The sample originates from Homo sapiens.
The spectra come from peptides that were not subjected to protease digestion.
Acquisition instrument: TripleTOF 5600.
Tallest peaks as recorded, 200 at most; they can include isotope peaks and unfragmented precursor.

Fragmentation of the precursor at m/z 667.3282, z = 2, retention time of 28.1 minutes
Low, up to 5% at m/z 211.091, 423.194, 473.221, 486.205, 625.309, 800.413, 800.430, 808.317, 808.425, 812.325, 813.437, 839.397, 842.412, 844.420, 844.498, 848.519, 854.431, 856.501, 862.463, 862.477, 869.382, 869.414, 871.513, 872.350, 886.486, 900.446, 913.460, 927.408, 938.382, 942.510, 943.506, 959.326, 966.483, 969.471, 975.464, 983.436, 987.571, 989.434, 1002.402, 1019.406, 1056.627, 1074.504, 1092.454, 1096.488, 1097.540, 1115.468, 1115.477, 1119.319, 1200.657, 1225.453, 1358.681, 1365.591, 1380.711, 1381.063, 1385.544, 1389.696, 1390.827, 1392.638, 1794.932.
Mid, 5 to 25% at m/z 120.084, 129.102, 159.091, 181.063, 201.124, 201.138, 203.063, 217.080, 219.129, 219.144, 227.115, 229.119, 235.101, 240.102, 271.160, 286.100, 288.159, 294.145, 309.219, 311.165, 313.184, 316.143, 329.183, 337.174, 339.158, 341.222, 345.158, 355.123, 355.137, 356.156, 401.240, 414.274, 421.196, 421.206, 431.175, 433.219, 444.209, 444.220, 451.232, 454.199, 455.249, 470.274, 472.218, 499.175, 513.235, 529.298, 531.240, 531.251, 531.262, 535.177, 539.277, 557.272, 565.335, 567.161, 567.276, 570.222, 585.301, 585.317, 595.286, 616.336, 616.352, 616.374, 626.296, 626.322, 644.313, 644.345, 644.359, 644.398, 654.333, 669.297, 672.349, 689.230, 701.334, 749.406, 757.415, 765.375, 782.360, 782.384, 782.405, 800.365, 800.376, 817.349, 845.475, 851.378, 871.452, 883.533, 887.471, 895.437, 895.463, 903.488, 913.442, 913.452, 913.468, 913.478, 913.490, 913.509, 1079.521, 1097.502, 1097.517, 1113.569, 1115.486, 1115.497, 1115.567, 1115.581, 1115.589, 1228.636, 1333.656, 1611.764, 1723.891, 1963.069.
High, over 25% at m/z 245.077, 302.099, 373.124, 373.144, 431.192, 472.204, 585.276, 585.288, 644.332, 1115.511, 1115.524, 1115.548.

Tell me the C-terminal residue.
Serine, i.e. S.

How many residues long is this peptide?
Residue count: 13.

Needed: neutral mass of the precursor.
1332.642 Da, calculated as (m/z − 1.00728) × 2.

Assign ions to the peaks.
421.196	y(4)
245.077	b(2)
302.099	b(3)
472.204	b(5)
585.288	b(6)
800.376	b(8)
913.468	b(9)
1115.524	b(11)
201.124	y(2)-H2O
644.332	y(6)-H2O
943.506	y(9)-H2O
355.123	b(4)-H2O
454.199	b(5)-H2O
567.276	b(6)-H2O
782.360	b(8)-H2O
1097.502	b(11)-H2O
217.080	a(2)
444.209	a(5)
1333.656	precursor
329.183	internal ISQ

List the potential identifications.
DEGAVISQISDIS 0.99

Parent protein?
Transforming acidic coiled-coil-containing protein 1 (TACC1, O75410), residues 485 to 497.

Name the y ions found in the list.
y4.